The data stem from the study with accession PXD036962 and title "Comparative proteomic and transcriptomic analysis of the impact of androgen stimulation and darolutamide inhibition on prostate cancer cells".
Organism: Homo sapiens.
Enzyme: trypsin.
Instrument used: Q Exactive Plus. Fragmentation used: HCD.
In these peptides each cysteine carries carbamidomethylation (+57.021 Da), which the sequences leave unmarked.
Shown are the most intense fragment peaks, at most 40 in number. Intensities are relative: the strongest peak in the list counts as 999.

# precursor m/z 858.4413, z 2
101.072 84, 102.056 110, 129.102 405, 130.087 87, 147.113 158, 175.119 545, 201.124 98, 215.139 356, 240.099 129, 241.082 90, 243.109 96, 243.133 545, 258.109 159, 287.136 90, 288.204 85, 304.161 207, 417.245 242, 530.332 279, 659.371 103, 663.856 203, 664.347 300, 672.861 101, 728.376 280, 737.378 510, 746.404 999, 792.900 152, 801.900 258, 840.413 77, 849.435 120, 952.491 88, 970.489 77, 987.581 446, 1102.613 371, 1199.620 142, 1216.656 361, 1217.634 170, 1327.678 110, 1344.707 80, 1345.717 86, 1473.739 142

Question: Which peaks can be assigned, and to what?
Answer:
- 746.40: y6
- 243.13: b2
- 175.12: y1
- 737.38: y12++
- 987.58: y8
- 1102.61: y9
- 1216.66: y10
- 215.14: a2
- 664.35: y11-NH3++
- 728.38: y12-H2O++
- 530.33: y4
- 801.90: y13++
- 417.25: y3
- 304.16: y2
- 663.86: y11-H2O++
- 258.11: EQ internal
- 792.90: y13-H2O++
- 1199.62: y10-NH3
- 1473.74: y12
- 240.10: EQ-H2O internal
- 849.44: precursor-H2O++
- 1327.68: y11-NH3
- 102.06: imm. E
- 659.37: y5
- 672.86: y11++
- 201.12: IS internal
- 243.11: QN internal
- 287.14: y2-NH3
- 1345.72: y11 iso1
- 101.07: imm. Q
- 1344.71: y11
- 970.49: b8

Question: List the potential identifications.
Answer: IEEQNDKISELIER
Match confidence: 99%

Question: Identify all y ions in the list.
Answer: y1, y2, y3, y4, y5, y6, y8, y9, y10, y11, y12 and y13.